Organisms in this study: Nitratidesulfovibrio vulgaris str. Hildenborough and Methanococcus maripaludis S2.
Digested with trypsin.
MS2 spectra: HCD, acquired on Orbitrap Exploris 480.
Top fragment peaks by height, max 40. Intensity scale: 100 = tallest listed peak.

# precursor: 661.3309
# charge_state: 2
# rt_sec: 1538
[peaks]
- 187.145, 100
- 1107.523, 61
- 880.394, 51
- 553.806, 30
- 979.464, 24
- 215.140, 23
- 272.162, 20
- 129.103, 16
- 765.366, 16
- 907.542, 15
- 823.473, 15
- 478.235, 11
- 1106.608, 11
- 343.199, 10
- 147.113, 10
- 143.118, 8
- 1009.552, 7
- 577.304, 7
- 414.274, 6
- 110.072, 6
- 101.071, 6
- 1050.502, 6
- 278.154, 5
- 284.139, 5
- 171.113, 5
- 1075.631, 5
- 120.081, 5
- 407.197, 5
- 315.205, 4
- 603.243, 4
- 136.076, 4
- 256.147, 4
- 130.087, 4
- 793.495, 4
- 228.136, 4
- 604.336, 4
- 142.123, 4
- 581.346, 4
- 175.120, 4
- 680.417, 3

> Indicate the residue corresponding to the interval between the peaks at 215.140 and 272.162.
The observed gap, 57.022, agrees with the residue mass of glycine (G), 57.021.

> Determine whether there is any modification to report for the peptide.
Yes, specifically deamidation on N6.

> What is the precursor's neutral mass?
Using (m/z − 1.00728) × 2, the mass is 1320.647 Da.

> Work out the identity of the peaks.
mz,ion
147.113,y1
278.154,y2
407.197,y3
478.235,y4
577.304,y5
765.366,y7
880.394,y8
979.464,y9
1050.502,y10
1107.523,y11
215.140,b2
272.162,b3
343.199,b4
129.103,y1-H2O
130.087,y1-NH3
187.145,a2
315.205,a4
143.118,internal-IG-CO
171.113,internal-IG
228.136,internal-GAV

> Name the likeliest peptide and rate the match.
- TIGAVN[Deamidated]GMVAEMK - confident, 99%